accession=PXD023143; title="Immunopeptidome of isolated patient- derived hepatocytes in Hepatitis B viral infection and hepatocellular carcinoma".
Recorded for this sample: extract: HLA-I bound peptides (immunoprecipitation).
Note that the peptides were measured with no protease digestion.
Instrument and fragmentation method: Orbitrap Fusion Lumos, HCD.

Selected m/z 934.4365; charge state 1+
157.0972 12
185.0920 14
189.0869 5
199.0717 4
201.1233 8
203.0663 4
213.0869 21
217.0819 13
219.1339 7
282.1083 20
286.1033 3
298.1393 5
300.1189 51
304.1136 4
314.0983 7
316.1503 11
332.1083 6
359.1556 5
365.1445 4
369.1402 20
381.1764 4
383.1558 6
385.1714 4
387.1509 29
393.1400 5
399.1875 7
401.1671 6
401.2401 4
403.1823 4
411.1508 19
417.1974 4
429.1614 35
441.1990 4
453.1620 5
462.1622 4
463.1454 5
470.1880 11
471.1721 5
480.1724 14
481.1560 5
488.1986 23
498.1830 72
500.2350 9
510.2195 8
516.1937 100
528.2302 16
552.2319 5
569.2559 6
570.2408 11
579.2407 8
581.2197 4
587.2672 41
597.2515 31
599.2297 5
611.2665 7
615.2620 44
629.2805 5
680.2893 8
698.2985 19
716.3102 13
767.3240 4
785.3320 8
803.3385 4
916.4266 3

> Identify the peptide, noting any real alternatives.
SPDSEVTSL (confidence 0.98)

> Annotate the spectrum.
a2	157.0972
b2	185.0920
int TS	189.0869
int SE-H2O	199.0717
y2-H2O	201.1233
int DS	203.0663
int PD	213.0869
int SE	217.0819
y2	219.1339
int SEV-H2O	298.1393
b3	300.1189
int DSE-H2O	314.0983
int SEV	316.1503
int DSE	332.1083
a4	359.1556
b4-H2O	369.1402
b4	387.1509
y4-H2O	401.2401
int SEVT	417.1974
int PDSE	429.1614
a5	488.1986
b5-H2O	498.1830
b5	516.1937
int PDSEV	528.2302
a6	587.2672
b6-H2O	597.2515
b6	615.2620
int PDSEVT	629.2805
b7-H2O	698.2985
b7	716.3102
b8-H2O	785.3320
b8	803.3385
prec-H2O	916.4266

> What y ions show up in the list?
y2.

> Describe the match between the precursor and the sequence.
By calculation the m/z is 934.4364, which means an error of +0.1 ppm.

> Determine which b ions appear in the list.
b2, b3, b4, b5, b6, b7 and b8.